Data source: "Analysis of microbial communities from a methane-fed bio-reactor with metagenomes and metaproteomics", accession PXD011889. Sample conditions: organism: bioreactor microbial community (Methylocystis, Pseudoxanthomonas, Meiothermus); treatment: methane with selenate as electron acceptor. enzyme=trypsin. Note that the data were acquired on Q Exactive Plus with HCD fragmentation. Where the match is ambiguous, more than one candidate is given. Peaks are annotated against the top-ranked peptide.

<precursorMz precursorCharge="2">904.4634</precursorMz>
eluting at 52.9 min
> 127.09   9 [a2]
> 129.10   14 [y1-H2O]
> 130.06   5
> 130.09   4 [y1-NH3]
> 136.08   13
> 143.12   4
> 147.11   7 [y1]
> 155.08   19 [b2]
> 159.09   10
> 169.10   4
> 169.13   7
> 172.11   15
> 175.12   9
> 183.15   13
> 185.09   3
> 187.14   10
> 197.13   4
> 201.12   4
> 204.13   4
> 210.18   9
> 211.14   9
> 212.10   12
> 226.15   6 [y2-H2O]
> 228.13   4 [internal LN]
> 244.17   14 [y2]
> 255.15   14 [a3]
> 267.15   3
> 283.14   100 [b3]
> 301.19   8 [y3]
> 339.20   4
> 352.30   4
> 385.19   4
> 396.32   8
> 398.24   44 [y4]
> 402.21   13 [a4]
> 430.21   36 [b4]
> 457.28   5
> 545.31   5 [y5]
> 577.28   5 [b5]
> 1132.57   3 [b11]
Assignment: [Delta:H(2)C(2)]-AGQFFVGATLNMFPGPK (90%)
Monoisotopic mass: 1806.9127 Da; Error: -0.3 ppm; Intensity explained: 65%; Bond coverage: 10 of 16; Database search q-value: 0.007